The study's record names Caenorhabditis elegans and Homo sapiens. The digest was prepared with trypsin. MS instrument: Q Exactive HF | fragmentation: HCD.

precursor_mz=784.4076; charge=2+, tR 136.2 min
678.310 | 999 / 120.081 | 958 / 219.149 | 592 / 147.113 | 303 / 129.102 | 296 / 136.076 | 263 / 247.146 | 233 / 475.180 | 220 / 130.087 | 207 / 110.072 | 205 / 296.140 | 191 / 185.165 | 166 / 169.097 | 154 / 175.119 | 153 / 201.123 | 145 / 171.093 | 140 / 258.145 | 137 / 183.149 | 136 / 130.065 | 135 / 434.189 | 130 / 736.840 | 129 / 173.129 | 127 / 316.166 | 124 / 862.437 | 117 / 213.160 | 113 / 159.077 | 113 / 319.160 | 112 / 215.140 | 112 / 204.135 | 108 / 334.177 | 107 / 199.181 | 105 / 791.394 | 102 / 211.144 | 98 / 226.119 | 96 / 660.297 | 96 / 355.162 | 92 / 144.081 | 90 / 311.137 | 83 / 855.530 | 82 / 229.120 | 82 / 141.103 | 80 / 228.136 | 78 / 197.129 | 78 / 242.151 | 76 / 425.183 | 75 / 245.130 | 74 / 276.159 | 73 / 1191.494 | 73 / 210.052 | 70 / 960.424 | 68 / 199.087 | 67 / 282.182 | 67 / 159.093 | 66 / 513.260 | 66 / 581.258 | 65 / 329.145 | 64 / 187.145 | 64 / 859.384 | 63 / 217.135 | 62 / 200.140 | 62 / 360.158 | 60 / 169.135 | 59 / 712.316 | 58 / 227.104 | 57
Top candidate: FVSASTIAIPFDDGK
Confidence in the match: 99%
Mods: none | Chemical formula: C72H110N16O23 | Theoretical neutral mass: 1566.7930 Da | Backbone bonds with an ion: 10 of 14 | Protein: Arylesterase (poml-2, Q966L1) | Species: Caenorhabditis elegans | Precursor neutral mass: 1566.801 Da | Order taken from the database: F1-V2, A4-I7
Assigned peaks: 147.113 -> y1, 204.135 -> y2, 319.160 -> y3, 434.189 -> y4, 581.258 -> y5, 678.310 -> y6, 791.394 -> y7, 862.437 -> y8, 247.146 -> b2, 334.177 -> b3, 129.102 -> y1-H2O, 130.087 -> y1-NH3, 660.297 -> y6-H2O, 316.166 -> b3-H2O, 219.149 -> a2, 159.077 -> int(SA), 183.149 -> int(IP-CO), 187.145 -> int(TI-CO), 197.129 -> int(TI-H2O), 211.144 -> int(IP), 215.140 -> int(TI), 217.135 -> int(PF-CO), 245.130 -> int(PF), 258.145 -> int(VSA), 282.182 -> int(AIP), 360.158 -> int(PFD), 475.180 -> int(PFDD), 120.081 -> imm F